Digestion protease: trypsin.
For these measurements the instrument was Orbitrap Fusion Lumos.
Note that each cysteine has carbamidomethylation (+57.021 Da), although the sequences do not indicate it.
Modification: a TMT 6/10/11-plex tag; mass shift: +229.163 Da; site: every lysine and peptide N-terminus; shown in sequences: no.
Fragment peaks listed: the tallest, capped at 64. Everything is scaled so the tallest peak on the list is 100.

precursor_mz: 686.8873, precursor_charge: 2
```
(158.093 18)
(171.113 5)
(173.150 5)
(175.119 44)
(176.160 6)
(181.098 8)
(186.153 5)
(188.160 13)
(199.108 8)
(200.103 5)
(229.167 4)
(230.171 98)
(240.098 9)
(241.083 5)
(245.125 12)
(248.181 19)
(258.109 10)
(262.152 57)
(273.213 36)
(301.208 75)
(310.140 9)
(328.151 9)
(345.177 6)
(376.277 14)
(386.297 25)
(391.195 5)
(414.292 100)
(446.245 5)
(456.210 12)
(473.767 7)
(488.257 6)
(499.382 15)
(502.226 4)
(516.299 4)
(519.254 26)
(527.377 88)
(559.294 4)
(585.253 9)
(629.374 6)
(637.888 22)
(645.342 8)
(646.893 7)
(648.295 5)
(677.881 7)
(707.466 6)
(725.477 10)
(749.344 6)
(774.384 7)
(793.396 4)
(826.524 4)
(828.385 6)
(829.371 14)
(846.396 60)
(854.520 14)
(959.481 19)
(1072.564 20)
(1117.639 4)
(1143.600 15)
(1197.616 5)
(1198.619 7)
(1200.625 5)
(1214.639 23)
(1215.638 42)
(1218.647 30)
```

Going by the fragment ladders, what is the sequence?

The neutral mass is 1371.760 Da for the 2+ precursor at m/z 686.8873.

y ladder as read from the C-terminus, with water plus a proton (19.018) as the base:
y1 175.119: +156.101 = R
y2 262.152: +87.033 = S
y3 391.195: +129.043 = E
y4 519.254: +128.059 = Q
y5 648.295: +129.041 = E
y6 749.344: +101.049 = T
y7 846.396: +97.052 = P
y8 959.481: +113.085 = L/I
y9 1072.564: +113.083 = L/I
Gap from the last y ion to MH+: 300.20 = A with the terminal +229.16

We read the b series from the N-terminus, starting from a proton (1.007):
b1 301.208: +300.201 = A with the terminal +229.16
b2 414.292: +113.084 = L/I
b3 527.377: +113.085 = L/I
b5 725.477: +198.100 = a gap consistent with P + T
b6 854.520: +129.043 = E

Calculated mass 1371.756 Da; matched peptide ALLPTEQESR. These steps cannot tell L from I.

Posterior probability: 99%
Peak labels: y1 = 175.12, y2 = 262.15, y3 = 391.20, y4 = 519.25, y5 = 648.30, y6 = 749.34, y7 = 846.40, y8 = 959.48, y9 = 1072.56, b1 = 301.21, b2 = 414.29, b3 = 527.38, b5 = 725.48, b6 = 854.52, y1-NH3 = 158.09, y2-NH3 = 245.13, y4-NH3 = 502.23, y7-H2O = 828.39, y7-NH3 = 829.37, b5-H2O = 707.47, a1 = 273.21, a2 = 386.30, a3 = 499.38, a6 = 826.52, precursor-H2O++ = 677.88, internal PT-CO = 171.11, internal PT-H2O = 181.10, internal PT = 199.11, internal EQ-H2O = 240.10, internal EQ = 258.11, internal PTE-H2O = 310.14, internal PTE = 328.15, internal PTEQ = 456.21, internal PTEQE = 585.25, cleaved tag = 230.17